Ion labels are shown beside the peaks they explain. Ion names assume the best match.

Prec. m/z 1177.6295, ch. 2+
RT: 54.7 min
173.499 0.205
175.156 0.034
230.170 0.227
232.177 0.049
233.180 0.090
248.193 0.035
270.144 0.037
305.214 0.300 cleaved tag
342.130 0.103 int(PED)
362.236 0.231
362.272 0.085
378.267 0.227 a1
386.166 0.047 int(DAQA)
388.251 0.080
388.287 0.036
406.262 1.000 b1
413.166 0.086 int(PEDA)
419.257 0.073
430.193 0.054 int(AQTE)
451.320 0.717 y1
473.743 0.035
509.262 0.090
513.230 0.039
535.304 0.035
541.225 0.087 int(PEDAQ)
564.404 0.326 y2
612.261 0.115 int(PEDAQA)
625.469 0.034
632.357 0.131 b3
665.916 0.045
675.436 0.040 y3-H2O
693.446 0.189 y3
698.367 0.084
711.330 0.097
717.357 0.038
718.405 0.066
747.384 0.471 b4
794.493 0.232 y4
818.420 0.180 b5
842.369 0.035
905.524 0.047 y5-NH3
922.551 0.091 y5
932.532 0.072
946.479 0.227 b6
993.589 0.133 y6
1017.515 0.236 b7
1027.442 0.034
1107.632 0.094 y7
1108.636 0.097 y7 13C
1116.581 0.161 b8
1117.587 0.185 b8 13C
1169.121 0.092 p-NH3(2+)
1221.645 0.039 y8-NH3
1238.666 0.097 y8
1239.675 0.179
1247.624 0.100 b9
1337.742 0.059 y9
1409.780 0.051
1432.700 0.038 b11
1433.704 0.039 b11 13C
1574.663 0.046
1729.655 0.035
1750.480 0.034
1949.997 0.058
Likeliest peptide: [TMTpro]-TPEDAQAVMNAQTEIK[TMTpro] [0.99]
Formula: C88[13C]14H170N22[15N]4O34S
Error: -0.0 ppm
Cleavages seen: 14 of 15
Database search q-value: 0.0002
Residues the ladder does not order: P2-E3

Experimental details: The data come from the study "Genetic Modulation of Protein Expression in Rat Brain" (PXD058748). Material from Rattus norvegicus was analysed. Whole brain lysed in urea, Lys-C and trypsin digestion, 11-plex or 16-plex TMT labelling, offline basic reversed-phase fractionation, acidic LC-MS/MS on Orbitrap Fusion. The sample: material: whole brain. enzyme=trypsin. The peptide ions were fragmented by HCD; the mass spectrometer was Orbitrap Fusion.